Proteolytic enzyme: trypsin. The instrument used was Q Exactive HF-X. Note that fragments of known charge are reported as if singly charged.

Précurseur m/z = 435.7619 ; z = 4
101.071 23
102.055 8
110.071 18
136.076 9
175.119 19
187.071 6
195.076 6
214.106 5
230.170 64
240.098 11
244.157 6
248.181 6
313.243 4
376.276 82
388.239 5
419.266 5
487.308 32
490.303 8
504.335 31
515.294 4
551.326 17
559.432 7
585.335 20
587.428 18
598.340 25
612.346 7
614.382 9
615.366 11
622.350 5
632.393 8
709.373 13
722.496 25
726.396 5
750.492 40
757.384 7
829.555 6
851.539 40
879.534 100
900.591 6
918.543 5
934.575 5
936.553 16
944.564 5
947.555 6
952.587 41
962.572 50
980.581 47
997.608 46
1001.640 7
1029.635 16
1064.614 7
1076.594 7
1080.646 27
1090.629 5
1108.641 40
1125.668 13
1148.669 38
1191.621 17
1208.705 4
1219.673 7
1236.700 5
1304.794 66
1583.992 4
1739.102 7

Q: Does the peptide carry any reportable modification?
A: Yes. What should be reported: a TMT 6/10/11-plex tag on the N-terminus, a TMT 6/10/11-plex tag on K1 and a TMT 6/10/11-plex tag on K8.

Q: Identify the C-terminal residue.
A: Lysine (K).

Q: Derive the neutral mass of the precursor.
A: Multiplying (m/z − 1.00728) by 4 gives a neutral mass of 1739.018 Da.

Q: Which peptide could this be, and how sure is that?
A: [+229.1629]-K[+229.1629]YETQQQK[+229.1629]
Est. probability: 0.99
Next best: nothing close

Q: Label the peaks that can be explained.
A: imm Q = 101.07; imm E = 102.06; imm Y = 136.08; intact tag = 230.17; y2-17(2+) = 244.16; y1 = 376.28; y2-17 = 487.31; y2 = 504.34; a1 = 559.43; b1 = 587.43; y3-18 = 614.38; y3-17 = 615.37; y3 = 632.39; a2 = 722.50; b2 = 750.49; a3 = 851.54; b3 = 879.53; a4 = 952.59; b4-18 = 962.57; b4 = 980.58; a5 = 1080.65; b5-18 = 1090.63; b5 = 1108.64; a6 = 1208.71; b6-17 = 1219.67; b6 = 1236.70